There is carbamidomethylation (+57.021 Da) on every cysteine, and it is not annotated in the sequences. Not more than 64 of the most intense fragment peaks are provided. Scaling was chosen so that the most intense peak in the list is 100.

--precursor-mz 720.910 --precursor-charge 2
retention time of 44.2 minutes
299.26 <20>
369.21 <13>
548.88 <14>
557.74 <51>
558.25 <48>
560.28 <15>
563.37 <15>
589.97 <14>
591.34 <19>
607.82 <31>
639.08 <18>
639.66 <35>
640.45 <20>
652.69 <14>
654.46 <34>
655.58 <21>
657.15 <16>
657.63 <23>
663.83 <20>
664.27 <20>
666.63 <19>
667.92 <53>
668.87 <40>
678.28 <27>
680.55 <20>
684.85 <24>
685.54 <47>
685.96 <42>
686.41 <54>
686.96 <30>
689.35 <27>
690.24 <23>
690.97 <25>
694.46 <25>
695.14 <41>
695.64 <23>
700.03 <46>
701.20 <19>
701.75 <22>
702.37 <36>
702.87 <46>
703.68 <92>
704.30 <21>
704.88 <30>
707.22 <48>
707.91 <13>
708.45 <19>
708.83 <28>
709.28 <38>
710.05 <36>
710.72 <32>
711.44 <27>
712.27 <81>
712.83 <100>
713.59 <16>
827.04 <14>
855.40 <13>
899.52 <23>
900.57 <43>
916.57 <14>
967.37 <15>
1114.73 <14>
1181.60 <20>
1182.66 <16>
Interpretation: YYSKDAVQIIIK (99%)
Modified residues: none
Elemental formula: C68H109N15O19
Calculated mass: 1439.8024 Da
Cleavages seen: 5 of 11
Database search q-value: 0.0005
Measured neutral mass: 1439.805 Da
Order taken from the database: S3-K4, A6-I10, I11-K12
Peak identities: 899.52 -> y8; 1114.73 -> y10 +SK; 557.74 -> y10^2; 639.66 -> y11^2 +Y; 657.15 -> b5; 1181.60 -> b10; 299.26 -> a2; 712.27 -> precursor-H2O^2; 1182.66 -> b10 M+1

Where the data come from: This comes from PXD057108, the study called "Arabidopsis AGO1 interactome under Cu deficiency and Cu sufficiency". Material from Arabidopsis thaliana was analysed. Sample details: strain: Col-0; material: seedlings; time: 12 days growth; extract: Strep-Tactin affinity purification of TST-AGO1 complexes. Protease for the digest: trypsin. Acquisition details: instrument Orbitrap Fusion, fragmentation CID. The fragment scans are low resolution (about ±0.5 m/z).